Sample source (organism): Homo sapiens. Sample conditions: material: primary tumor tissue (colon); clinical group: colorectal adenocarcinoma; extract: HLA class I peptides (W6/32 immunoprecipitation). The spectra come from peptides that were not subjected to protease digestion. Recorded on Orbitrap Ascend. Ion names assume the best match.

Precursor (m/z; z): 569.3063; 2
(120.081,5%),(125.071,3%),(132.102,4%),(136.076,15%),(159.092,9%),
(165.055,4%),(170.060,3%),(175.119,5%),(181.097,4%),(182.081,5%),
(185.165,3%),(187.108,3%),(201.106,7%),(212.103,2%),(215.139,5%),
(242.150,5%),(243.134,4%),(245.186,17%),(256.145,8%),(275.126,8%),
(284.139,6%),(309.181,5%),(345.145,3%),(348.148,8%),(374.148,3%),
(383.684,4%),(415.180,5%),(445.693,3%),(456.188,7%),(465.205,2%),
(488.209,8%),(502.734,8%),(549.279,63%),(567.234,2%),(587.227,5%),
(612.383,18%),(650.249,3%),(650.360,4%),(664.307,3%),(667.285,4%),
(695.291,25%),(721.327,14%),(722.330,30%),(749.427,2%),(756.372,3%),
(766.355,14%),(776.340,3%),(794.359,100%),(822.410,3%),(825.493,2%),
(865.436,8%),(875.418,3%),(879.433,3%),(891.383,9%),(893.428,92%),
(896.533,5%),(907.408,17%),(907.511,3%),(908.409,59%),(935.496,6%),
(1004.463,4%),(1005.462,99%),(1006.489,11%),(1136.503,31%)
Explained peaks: y1 = 132.10; y2 = 245.19; b2 = 275.13; b4 = 567.23; b6 = 695.29; b6(2+) = 348.15; b7 = 794.36; b8 = 893.43; b8-H2O = 875.42; a8 = 865.44; Imm-Y = 136.08
Best hit: HHYEGAVVIL (prob. 0.99)
Molecular formula: C53H80N14O14
Calculated monoisotopic mass: 1136.5978 Da
Explained intensity: 34%
Bonds covered: 6 of 9
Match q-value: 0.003
Taxon: Homo sapiens
Precursor neutral mass: 1136.598 Da
Residues whose order the peaks leave open: Y3-E4, G5-A6
Likely interfering peptide: MPWGDPNYR, 2+, precursor 568.25. Ions: y1 = 175.12; b3 = 415.18; y4 = 549.28; b5 = 587.23; y5 = 664.31; y6 = 721.33; y7 = 907.41; y8 = 1004.46